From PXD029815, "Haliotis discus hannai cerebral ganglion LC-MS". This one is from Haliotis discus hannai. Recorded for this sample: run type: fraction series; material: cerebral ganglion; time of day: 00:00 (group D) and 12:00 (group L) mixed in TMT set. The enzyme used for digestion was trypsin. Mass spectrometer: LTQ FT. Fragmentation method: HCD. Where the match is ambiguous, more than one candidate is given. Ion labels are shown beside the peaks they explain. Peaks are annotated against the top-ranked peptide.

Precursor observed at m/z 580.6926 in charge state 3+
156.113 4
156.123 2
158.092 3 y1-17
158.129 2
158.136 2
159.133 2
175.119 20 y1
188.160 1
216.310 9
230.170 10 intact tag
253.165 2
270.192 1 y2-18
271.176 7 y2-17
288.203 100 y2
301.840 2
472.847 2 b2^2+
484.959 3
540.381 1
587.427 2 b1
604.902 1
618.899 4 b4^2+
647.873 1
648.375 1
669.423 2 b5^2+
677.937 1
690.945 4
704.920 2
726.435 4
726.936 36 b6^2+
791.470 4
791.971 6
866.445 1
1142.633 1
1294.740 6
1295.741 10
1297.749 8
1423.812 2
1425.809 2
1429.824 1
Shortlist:
1) [TMT6plex]-K[TMT6plex]K[TMT6plex]YETDIR | 0.99
Formula: C70[13C]12H137N16[15N]3O21
Calculated monoisotopic mass: 1739.0550 Da
Error: +0.6 ppm
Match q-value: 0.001
From protein: Paramyosin (A0A286QYA2)